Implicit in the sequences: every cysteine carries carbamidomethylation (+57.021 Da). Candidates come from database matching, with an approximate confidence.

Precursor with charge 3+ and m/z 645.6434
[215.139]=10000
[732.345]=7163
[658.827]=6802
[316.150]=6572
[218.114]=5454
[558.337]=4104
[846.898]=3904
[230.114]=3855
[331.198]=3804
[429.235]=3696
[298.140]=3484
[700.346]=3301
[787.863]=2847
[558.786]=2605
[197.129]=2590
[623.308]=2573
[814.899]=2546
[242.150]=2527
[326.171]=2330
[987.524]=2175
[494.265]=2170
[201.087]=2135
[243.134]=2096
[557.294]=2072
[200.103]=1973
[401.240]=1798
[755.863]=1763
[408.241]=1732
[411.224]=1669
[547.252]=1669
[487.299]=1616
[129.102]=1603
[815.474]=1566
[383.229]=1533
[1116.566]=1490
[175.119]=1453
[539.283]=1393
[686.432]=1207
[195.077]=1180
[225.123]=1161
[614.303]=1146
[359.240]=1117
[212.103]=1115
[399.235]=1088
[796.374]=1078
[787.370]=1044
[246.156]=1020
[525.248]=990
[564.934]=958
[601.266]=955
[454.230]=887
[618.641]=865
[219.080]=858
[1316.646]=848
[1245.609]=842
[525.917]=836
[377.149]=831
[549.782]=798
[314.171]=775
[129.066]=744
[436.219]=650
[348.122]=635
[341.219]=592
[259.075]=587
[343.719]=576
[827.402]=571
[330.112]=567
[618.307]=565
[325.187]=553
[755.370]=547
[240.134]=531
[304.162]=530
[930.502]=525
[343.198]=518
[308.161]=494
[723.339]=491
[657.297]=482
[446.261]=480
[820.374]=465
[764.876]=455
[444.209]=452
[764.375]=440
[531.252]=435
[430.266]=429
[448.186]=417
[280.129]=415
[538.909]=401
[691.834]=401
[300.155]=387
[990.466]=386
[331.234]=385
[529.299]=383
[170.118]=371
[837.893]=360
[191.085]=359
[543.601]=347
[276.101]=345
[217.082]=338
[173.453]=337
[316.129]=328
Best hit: EITQM[Oxidation]AEEGDEKAQLAR (secure, 99%)
Elemental formula: C78H131N23O32S | Monoisotopic mass: 1933.9051 Da | Share of listed intensity explained: 63% | Bonds covered: 15 of 16 | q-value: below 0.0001 | Source protein: Acetate kinase (ackA, A0AA86ALM5) | Taxon: Sulfurospirillum multivorans | Neutral mass: 1933.908 Da | Order not shown by the fragments: E1-I2
Fragment annotation:
ion	m/z
y1	175.119
y2	246.156
y3	359.240
y4	487.299
y5	558.337
y6	686.432
y6²⁺	343.719
y7	815.474
y7²⁺	408.241
y8	930.502
y9	987.524
y9²⁺	494.265
y10	1116.566
y10²⁺	558.786
y11	1245.609
y11²⁺	623.308
y12	1316.646
y12²⁺	658.827
y13²⁺	732.345
y14²⁺	796.374
y14³⁺	531.252
y15²⁺	846.898
y15³⁺	564.934
b2	243.134
y7-H2O²⁺	399.235
y10-H2O²⁺	549.782
y11-H2O²⁺	614.303
y13-CH4SO²⁺	700.346
y13-H2O²⁺	723.339
y14-CH4SO²⁺	764.375
y14-H2O²⁺	787.370
y14-NH3²⁺	787.863
y15-CH4SO²⁺	814.899
y15-H2O²⁺	837.893
b2-H2O	225.123
b3-H2O	326.171
b4-H2O	454.230
b5-H2O	601.266
a2	215.139
internal M[Oxidation]A-CO	191.085
internal AQ	200.103
internal AE	201.087
internal TQ-H2O	212.103
internal M[Oxidation]A	219.080
internal TQ	230.114
internal QL	242.150
internal QM[Oxidation]	276.101
internal ITQ-H2O	325.187
internal M[Oxidation]AE-H2O	330.112
internal ITQ	343.198
internal M[Oxidation]AE	348.122
internal TQM[Oxidation]	377.149
internal DEKA	444.209
internal TQM[Oxidation]A	448.186
y14-CH4SO²⁺ iso1	764.876

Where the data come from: Species listed for the study: Sulfurospirillum multivorans and Sulfurospirillum cavolei NBRC 109482. Recorded for this sample: material: cells; extract: crude extract, short SDS gel cleanup. Protease used: trypsin. The instrument in this experiment was Orbitrap Fusion; ions were fragmented by HCD.